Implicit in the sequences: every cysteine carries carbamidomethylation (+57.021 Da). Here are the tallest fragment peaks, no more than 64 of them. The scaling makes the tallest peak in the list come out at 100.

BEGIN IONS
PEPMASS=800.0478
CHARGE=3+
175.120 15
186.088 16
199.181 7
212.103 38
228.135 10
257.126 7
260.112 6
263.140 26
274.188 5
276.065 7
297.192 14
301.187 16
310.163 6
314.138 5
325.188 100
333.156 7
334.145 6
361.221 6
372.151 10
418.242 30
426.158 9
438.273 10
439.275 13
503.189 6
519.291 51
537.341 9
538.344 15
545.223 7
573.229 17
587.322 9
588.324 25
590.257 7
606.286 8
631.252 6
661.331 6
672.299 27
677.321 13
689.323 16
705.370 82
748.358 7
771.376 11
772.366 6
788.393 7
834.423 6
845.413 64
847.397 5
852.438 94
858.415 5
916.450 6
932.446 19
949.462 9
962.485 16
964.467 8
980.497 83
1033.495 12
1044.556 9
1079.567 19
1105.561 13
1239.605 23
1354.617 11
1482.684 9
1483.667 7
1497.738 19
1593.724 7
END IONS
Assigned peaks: 175.12 -> y(1), 186.09 -> b(2), 228.14 -> int. VQ, 257.13 -> b(3), 274.19 -> y(2), 276.07 -> int. DC, 361.22 -> y(3), 372.15 -> int. NAGE, 418.24 -> y(4), 426.16 -> b(5)-17, 503.19 -> int. DCVQ, 519.29 -> y(5), 573.23 -> b(6)-17, 590.26 -> b(6), 661.33 -> a(7), 672.30 -> b(7)-17, 689.32 -> b(7), 705.37 -> y(6), 771.38 -> b(8)-17, 788.39 -> b(8), 834.42 -> y(7)-18, 852.44 -> y(7), 916.45 -> b(9), 962.49 -> y(8)-18, 980.50 -> y(8), 1079.57 -> y(9), 1239.61 -> y(10), 1354.62 -> y(11), 1482.68 -> y(13), 1593.72 -> y(14)-17
Likeliest peptide: ANAGEFVVQGADCVQFWTGSVR - secure
Modified residues: only the fixed ones; Calculated mass: 2397.1172 Da; Explained intensity: 54%; Source protein: Uncharacterized protein (SMACR_05066, A0A8S8ZZA4); Protein positions: 41-62; Protein's organism: Sordaria macrospora; Precursor neutral mass: 2397.122 Da; Order not fixed by the main ion series: A1-N2, G4-F6, G10-A11

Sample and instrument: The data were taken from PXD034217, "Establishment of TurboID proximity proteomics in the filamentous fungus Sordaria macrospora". The material is from Sordaria macrospora. Mycelium ground in liquid nitrogen, lysed, SDS-denatured; biotinylated proteins enriched on Strep-Tactin Sepharose, short SDS-PAGE, in-gel trypsin digest, C18 StageTips; nanoLC C18 50 cm, Q Exactive HF, HCD, label-free quantification (MaxQuant). Digested with trypsin. Measurements were performed with Q Exactive HF as the instrument. Fragments with a clear isotope pattern were recalculated as singly charged ions.